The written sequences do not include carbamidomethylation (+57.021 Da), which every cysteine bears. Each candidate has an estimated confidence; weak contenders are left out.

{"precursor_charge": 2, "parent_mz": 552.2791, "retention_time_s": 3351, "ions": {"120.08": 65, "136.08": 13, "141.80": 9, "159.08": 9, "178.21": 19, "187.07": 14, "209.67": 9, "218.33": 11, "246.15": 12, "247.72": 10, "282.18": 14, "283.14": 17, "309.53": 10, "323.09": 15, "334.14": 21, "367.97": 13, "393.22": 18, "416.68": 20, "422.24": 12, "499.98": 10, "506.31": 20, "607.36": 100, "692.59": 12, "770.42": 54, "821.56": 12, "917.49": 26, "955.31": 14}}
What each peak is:
* 246.15 = y2
* 393.22 = y3
* 506.31 = y4
* 607.36 = y5
* 770.42 = y6
* 917.49 = y7
* 187.07 = b2
* 334.14 = b3
* 159.08 = a2
* 120.08 = Imm-F
* 136.08 = Imm-Y
Suggested sequence: ADFYTLFAR [0.99]
PTMs: none
Formula: C53H74N12O14
Error: -1.0 ppm
Matched intensity: 63%
Bonds covered: 6 of 8
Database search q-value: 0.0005
Source protein: Acyl-CoA dehydrogenase (MSMEG_0108, A0QNN6)
Taxon: Mycolicibacterium smegmatis

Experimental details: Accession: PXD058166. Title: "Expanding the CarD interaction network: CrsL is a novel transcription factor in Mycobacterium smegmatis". Source organism: Mycolicibacterium smegmatis. Recorded for this sample: material: cells; genotype: CarD-FLAG; treatment: anhydrotetracycline induction; dose: 1 ng/mL anhydrotetracycline; time: stationary phase (24 h); medium: Middlebrook 7H9 with 0.2% glycerol and 0.05% Tween 80; extract: anti-FLAG immunoprecipitation eluate. The digesting enzyme was trypsin. Fragmentation was carried out by HCD, with Orbitrap Fusion Lumos as the instrument.